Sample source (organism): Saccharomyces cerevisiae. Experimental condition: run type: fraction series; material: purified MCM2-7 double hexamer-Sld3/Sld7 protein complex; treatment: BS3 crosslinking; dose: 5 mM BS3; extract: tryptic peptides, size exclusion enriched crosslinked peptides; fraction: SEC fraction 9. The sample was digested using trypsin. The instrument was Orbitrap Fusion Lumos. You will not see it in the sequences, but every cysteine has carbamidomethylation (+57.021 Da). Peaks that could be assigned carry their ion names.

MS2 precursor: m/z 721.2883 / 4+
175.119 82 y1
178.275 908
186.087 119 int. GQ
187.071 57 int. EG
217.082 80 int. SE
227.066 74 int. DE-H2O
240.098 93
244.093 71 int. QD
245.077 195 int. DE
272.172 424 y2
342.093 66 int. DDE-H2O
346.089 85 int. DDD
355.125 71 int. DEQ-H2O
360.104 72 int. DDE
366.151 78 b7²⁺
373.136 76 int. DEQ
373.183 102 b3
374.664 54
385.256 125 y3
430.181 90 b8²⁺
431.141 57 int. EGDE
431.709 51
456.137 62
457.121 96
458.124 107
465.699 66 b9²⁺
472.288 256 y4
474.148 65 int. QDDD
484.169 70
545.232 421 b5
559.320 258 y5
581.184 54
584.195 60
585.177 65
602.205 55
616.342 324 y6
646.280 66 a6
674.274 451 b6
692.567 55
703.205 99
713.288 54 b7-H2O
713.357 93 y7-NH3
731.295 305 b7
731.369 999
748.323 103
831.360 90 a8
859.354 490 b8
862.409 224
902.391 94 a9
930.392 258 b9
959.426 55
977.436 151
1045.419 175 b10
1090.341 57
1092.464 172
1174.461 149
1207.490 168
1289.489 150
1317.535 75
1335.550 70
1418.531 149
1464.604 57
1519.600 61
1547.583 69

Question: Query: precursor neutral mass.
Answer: It comes to 2881.124 Da, via (m/z − 1.00728) × 4.

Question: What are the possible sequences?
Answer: RSEGDEGQADDDEQQDDDM[Oxidation]NGSSLPR [secure, 99%]

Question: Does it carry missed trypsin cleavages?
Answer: Yes; the enzyme missed 1, after R1.